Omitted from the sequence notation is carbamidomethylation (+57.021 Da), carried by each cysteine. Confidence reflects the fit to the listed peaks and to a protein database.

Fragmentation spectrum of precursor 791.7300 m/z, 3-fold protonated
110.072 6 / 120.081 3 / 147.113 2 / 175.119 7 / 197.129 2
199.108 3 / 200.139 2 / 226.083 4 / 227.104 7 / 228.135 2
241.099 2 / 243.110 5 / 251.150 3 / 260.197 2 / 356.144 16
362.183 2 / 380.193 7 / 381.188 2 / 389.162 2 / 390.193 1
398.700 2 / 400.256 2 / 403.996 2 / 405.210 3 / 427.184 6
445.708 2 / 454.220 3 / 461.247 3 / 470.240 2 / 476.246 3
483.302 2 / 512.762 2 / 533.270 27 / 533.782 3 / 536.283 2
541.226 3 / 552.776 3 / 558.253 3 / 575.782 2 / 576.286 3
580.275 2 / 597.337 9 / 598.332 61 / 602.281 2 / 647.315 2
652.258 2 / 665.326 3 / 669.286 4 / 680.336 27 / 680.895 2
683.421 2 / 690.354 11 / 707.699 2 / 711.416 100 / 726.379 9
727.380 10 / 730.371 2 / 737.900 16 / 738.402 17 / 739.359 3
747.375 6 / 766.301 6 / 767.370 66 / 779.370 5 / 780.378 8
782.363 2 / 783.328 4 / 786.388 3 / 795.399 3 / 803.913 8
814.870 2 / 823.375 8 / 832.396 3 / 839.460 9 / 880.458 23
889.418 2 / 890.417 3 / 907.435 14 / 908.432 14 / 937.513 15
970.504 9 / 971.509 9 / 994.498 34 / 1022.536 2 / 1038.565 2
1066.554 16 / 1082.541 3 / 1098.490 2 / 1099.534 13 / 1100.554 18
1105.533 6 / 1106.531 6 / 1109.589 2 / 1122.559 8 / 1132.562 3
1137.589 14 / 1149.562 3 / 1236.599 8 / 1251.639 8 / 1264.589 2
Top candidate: RINVDIPEEANQNLSFGATER, confident, 99%
Molecular formula: C100H161N31O36; Monoisotopic mass: 2372.1721 Da; Bonds covered: 15 of 20; Source protein: Leucine-rich repeat-containing protein 40 (LRRC40, Q9H9A6); Protein positions: 57-77; Protein's organism: Homo sapiens; Residues whose order the peaks leave open: R1-V4, P7-E8, T19-E20
Matched peaks: 175.12 [y(1)], 405.21 [y(3)], 476.25 [y(4)], 533.27 [y(5)], 680.34 [y(6)], 767.37 [y(7)], 880.46 [y(8)], 994.50 [y(9)], 1122.56 [y(10)], 1236.60 [y(11)], 483.30 [b(4)], 598.33 [b(5)], 711.42 [b(6)], 937.51 [b(8)], 1066.55 [b(9)], 533.78 [b(9) 2+], 1137.59 [b(10)], 1251.64 [b(11)], 690.35 [b(12) 2+], 747.38 [b(13) 2+], 803.91 [b(14) 2+], 1105.53 [y(10)-NH3], 552.78 [y(10)-H2O 2+], 823.38 [y(15)-NH3 2+], 795.40 [b(14)-NH3 2+], 683.42 [a(6)], 1038.57 [a(9)], 199.11 [internal PE-CO], 200.14 [internal IN-CO], 227.10 [internal PE], 228.14 [internal IN], 243.11 [internal NQ], 356.14 [internal PEE], 427.18 [internal PEEA], 470.24 [internal NQNL], 541.23 [internal PEEAN], 669.29 [internal PEEANQ], 120.08 [imm. F], 1106.53 [y(10)-NH3 M+1]

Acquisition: The sample was prepared from Homo sapiens. Fragmentation used: HCD.